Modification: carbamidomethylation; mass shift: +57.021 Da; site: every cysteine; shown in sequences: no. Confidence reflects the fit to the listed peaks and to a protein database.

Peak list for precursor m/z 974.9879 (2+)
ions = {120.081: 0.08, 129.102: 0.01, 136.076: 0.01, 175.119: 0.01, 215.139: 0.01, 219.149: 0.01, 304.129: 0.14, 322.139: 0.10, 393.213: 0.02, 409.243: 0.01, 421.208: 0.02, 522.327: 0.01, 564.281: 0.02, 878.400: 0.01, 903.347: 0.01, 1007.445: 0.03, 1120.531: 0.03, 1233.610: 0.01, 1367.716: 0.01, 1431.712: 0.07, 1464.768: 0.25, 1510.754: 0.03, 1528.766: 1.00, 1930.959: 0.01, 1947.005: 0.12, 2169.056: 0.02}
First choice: SSFVPPTLIEQADEM[Oxidation]IR
P(correct): 99%
Modifications: oxidation on M15
Molecular formula: C85H137N21O29S
Theoretical neutral mass: 1947.9612 Da
Error: +0.0 ppm
Cleavages seen: 9 of 16
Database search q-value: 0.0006
From protein: Cell division cycle 5-like protein (LOC107784858, A0AC58TYD5)
Position in protein: 561-577
Precursor neutral mass: 1947.961 Da
Order taken from the database: S1-F3, P6-T7, Q11-D13, E14-I16
Assigned peaks: 1528.766 is y13+, 1464.768 is y13-CH4SO+, 304.129 is b3-H2O+, 322.139 is b3+, 120.081 is imm(F), 1431.712 is y12+, 1007.445 is y8+, 1510.754 is y13-H2O+, 1120.531 is y9+, 421.208 is b4+, 393.213 is a4+, 564.281 is y4+, 1367.716 is y12-CH4SO+, 1233.610 is y10+, 175.119 is y1+, 215.139 is internal TL, 878.400 is y7+, 409.243 is internal PPTL, 522.327 is internal PPTLI

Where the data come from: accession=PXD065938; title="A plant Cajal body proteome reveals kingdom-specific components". Taxonomy: Nicotiana benthamiana. The sample: material: leaf nuclear fractions and isolated Cajal bodies; extract: fluorescence-activated sorted nuclei and particles, crosslink reversed; method: label-free, Orbitrap Exploris 480, top20 HCD; pooled peak list. Proteolysis was carried out with trypsin. Where isotope peaks gave a fragment's charge, it was converted to its singly charged m/z.